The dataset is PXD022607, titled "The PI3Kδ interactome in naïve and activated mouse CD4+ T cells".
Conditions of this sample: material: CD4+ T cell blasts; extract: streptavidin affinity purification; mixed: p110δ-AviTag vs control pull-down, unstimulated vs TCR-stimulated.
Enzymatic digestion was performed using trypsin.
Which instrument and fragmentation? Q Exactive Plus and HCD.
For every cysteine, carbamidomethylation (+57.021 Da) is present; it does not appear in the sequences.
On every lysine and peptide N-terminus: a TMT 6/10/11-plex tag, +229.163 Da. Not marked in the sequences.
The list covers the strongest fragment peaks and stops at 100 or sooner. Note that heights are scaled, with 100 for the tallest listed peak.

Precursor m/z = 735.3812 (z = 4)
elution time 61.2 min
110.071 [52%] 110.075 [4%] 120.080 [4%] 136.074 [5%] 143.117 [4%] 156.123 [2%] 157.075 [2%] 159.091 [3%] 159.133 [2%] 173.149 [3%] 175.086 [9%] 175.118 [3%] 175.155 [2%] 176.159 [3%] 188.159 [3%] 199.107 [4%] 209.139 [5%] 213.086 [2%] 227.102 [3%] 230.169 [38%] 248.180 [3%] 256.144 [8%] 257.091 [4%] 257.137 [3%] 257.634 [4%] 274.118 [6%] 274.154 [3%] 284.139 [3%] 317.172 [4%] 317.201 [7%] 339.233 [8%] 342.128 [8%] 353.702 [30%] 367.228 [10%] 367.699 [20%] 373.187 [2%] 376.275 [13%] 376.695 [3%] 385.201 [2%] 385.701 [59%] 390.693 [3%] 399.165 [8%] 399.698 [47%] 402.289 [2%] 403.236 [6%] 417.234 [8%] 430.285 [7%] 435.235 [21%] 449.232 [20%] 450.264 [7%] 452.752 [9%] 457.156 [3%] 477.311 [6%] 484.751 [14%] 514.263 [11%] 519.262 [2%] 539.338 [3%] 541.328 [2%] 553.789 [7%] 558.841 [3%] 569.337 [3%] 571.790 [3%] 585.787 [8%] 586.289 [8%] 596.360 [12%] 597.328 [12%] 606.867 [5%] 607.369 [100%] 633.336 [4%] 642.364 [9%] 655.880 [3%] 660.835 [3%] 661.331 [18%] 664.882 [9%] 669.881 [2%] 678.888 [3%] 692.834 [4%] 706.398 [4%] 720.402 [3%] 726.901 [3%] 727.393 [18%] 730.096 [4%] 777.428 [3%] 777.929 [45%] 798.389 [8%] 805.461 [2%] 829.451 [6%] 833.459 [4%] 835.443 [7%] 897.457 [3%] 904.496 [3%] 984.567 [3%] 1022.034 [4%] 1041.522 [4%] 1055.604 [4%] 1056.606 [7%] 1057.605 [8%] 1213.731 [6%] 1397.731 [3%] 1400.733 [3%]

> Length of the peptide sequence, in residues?
18 residues.

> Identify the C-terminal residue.
Lysine [K].

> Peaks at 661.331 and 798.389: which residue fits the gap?
Observed 137.058, residue mass 137.059, matched to histidine (H).

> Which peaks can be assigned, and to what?
376.275 (y1 +K), 539.338 (y2 +Y), 596.360 (y3 +G), 477.311 (y4++ +K), 558.841 (y5++ +Y), 1213.731 (y6 +P), 607.369 (y6++), 664.882 (y7++ +D), 777.929 (y9++ +PE), 835.443 (y10++ +D), 367.228 (b1 +H), 514.263 (b2 +M(ox)), 257.634 (b2++), 661.331 (b3 +F), 798.389 (b4 +H), 399.698 (b4++), 897.457 (b5 +V), 449.232 (b5++), 484.751 (b6++ +A), 585.787 (b7++ +W(ox)), 692.834 (b9++ +VD), 655.880 (y7-H2O++), 720.402 (y8-H2O++), 450.264 (b2-CH4SO), 597.328 (b3-CH4SO), 390.693 (b4-H2O++), 833.459 (b5-CH4SO), 904.496 (b6-CH4SO), 339.233 (a1), 633.336 (a3), 199.107 (internal-PE-CO), 213.086 (internal-DP), 227.102 (internal-PE), 274.118 (internal-AW(ox)), 342.128 (internal-DPE), 373.187 (internal-VAW(ox)), 457.156 (internal-DPED), 110.071 (Imm-H), 120.080 (Imm-F), 136.074 (Imm-Y), 159.091 (Imm-W), 230.169 (whole tag), 586.289 (b7++ iso1)

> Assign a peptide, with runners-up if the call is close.
HM(ox)FHVAW(ox)VDPEDPYKGYK
How sure: probable
Close rivals: n/a

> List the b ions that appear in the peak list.
b1, b2, b3, b4, b5, b6, b7 and b9.